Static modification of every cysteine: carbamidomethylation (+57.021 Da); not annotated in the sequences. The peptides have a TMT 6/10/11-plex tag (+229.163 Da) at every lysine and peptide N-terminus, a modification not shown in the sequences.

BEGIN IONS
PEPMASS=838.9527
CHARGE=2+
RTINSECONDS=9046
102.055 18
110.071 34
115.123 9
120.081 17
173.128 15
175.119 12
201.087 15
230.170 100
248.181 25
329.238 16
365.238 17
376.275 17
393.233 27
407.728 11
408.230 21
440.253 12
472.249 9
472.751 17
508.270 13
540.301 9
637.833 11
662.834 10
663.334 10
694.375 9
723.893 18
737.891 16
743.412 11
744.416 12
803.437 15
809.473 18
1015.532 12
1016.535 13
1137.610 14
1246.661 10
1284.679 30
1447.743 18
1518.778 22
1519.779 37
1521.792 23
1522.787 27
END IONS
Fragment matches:
- 1137.610: y11
- 1284.679: y12
- 393.233: b1
- 540.301: b2
- 365.238: a1
- 120.081: F immonium
- 230.170: intact tag
Match: YFAQEALTVLSLA with a sodium ion in place of a proton (+21.982 Da) (unlocalised)
Confidence in the match: 0.25
Next best: none close

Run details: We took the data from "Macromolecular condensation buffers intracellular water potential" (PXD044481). Organism: Mus musculus. Sample details: material: primary lung fibroblasts; tmt channels: control, hypoosmotic, hyperosmotic, low temperature, high temperature (duplicates) mixed in one run. Protease for the digest: trypsin. Instrument: Q Exactive; fragmentation: HCD.